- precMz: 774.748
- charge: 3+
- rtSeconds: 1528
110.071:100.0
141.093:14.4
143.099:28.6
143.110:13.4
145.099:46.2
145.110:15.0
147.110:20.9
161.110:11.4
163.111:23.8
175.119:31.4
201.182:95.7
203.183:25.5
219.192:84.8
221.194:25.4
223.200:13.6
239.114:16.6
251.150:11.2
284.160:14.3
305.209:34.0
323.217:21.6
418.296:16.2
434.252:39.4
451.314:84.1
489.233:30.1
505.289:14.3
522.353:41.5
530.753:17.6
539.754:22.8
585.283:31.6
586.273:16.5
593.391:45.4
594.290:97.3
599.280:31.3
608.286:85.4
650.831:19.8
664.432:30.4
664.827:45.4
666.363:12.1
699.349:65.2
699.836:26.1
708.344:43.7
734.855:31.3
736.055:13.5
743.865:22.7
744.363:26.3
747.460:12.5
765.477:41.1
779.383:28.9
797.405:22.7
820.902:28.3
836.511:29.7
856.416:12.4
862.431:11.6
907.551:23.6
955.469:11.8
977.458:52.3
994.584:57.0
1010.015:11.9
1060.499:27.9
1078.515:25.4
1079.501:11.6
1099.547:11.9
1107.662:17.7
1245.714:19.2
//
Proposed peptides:
#1 (+304.21)-EAGHYDTHLSAATAAAK(+304.21) 0.99
Modifications: an iTRAQ 8-plex tag on the N-terminus and an iTRAQ 8-plex tag on K17
Molecular formula: C87[13C]14H160N28[15N]2O32
Intensity explained: 60%
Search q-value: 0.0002
Precursor neutral mass: 2321.222 Da
Residues the ladder does not order: G3-Y5
Fragment annotation:
- 110.071: H immonium
- 239.114: internal-TH
- 251.150: internal-HL
- 305.209: tag ion
- 434.252: b1
- 451.314: y1
- 489.233: b6++
- 505.289: b2
- 522.353: y2
- 530.753: b7-H2O++
- 539.754: b7++
- 593.391: y3
- 599.280: b8-H2O++
- 608.286: b8++
- 664.432: y4
- 664.827: b9++
- 699.349: b10-H2O++
- 708.344: b10++
- 734.855: b11-H2O++
- 743.865: b11++
- 744.363: b11++ isotope
- 747.460: y5-H2O
- 765.477: y5
- 779.383: b12++
- 820.902: b13-H2O++
- 836.511: y6
- 856.416: b14-H2O++
- 862.431: b5
- 907.551: y7
- 977.458: b6
- 994.584: y8
- 1060.499: b7-H2O
- 1078.515: b7
- 1107.662: y9

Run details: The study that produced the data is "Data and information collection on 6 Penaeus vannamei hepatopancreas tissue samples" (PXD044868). Sample from Penaeus vannamei. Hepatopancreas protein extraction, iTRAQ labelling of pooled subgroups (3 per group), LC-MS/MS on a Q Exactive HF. Sample details: material: hepatopancreas; treatment: white spot syndrome virus infection; time: 12 h post infection. The digest was prepared with trypsin. The instrument in this experiment was Q Exactive HF.